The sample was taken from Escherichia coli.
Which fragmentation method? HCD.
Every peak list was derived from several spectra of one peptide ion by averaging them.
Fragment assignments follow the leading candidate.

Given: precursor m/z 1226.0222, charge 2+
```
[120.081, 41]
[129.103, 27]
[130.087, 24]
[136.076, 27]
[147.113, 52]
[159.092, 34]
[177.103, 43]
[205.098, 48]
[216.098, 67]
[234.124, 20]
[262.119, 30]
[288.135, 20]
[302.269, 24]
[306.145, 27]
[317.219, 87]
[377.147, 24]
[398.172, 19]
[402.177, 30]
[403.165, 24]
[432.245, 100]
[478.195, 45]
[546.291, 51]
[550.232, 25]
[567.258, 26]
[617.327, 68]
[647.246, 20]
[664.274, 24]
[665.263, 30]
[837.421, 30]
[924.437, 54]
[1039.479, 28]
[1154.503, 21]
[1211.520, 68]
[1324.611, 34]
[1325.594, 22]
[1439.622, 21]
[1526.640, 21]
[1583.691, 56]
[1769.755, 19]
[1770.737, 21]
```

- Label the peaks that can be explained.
  120.081: immonium F
129.103: y_1-H2O
130.087: y_1-NH3
136.076: immonium Y
147.113: y_1
159.092: immonium W
177.103: a_2
205.098: b_2
216.098: internal-TN
234.124: internal-NF-CO
262.119: internal-NF
288.135: b_3-H2O
306.145: b_3
317.219: y_3
377.147: internal-NFD
402.177: b_4-H2O
403.165: b_4-NH3
432.245: y_4
478.195: internal-TNFD
546.291: y_5
550.232: b_5-NH3
567.258: b_5
617.327: y_6
664.274: b_6-H2O
665.263: b_6-NH3
837.421: y_8
924.437: y_9
1039.479: y_10
1154.503: y_11
1211.520: y_12
1324.611: y_13
1325.594: y_13 iso1
1439.622: y_14
1526.640: y_15
1583.691: y_16
1769.755: y_17
1770.737: y_17 iso1

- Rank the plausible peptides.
    GFTNFDWGSDLGDDSGYANN[+0.9840]GIK: 0.99

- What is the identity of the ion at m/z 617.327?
  At m/z 617.327: y_6, corresponding to the last 6 residues (ANNGIK), charge 1+.

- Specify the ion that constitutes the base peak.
  The signal at m/z 432.245 corresponds to y_4, namely the last 4 residues (NGIK), charge 1+.

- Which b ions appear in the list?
  b2, b3 and b5.